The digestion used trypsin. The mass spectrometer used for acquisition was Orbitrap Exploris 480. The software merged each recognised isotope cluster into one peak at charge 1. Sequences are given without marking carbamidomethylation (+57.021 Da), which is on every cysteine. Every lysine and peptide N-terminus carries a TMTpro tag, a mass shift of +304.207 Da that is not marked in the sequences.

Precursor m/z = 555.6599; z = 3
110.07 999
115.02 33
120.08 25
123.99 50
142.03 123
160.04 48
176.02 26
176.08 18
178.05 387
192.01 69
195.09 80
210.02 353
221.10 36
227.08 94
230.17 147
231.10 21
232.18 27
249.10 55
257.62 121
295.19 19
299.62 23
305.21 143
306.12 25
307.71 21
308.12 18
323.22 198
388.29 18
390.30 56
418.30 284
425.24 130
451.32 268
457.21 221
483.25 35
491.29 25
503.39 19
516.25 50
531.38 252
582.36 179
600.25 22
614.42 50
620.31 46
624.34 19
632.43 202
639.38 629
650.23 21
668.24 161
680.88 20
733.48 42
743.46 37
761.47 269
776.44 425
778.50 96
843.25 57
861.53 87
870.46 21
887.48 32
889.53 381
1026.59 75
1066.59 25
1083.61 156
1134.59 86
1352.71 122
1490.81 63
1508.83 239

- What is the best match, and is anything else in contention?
  ILTEQHGMK
Confidence: 99%

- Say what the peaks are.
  {"imm(H)": 110.07, "internal HG": 195.09, "internal TE": 231.10, "cleaved tag": 305.21, "a1": 390.30, "b1": 418.30, "y1": 451.32, "a2": 503.39, "b2": 531.38, "y2": 582.36, "b3-H2O": 614.42, "y8^2": 624.34, "b3": 632.43, "y3": 639.38, "a4": 733.48, "b4-H2O": 743.46, "b4": 761.47, "y4": 776.44, "a5": 861.53, "y5-NH3": 887.48, "b5": 889.53, "b6": 1026.59, "b7-NH3": 1066.59, "b7": 1083.61, "y7": 1134.59}

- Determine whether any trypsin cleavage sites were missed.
  No missed sites.

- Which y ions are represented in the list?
  y1, y2, y3, y4, y7 and y8.